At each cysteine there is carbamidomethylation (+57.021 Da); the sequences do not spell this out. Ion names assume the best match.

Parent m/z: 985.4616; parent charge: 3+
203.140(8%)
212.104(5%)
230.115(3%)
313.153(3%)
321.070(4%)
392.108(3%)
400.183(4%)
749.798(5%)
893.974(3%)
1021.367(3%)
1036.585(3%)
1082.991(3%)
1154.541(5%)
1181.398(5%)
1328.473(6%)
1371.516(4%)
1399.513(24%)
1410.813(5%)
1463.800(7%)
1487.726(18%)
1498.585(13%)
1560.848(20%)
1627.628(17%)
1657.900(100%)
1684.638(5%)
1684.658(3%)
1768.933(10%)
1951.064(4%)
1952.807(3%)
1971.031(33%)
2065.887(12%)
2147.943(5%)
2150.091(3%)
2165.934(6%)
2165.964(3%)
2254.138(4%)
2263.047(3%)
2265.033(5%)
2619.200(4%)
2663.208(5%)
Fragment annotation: 203.140 -> y2 | 321.070 -> b2 | 392.108 -> b3 | 749.798 -> b13++ | 1021.367 -> b9 | 1082.991 -> b19++ | 1181.398 -> b10 | 1328.473 -> b11 | 1371.516 -> a12 | 1399.513 -> b12 | 1498.585 -> b13 | 1627.628 -> b14 | 1684.638 -> b15 | 1952.807 -> b17 | 2065.887 -> b18 | 2147.943 -> b19-NH3 | 2663.208 -> b24-H2O
Assignment: CCAADDKEACFAVEGPK(carb)LVVSTQTALA
Reliability: 0.90
PTMs: carbamylation on K17 | Mass error: +0.3 ppm | Backbone bonds with an ion: 13 of 26 | Protein: Albumin (ALB, P02769) | Residues: 581-607 | Observed mass: 2953.363 Da

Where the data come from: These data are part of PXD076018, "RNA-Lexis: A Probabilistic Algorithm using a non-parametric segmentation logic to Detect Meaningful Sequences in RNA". Organism of origin: Homo sapiens. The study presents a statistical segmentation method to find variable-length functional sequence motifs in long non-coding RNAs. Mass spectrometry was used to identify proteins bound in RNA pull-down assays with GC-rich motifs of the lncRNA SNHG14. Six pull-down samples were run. The peptides result from digestion with trypsin. Instrument = Orbitrap Exploris 480. Peaks come from MaxQuant's processed lists, in which most multiply charged fragments are given as 1+.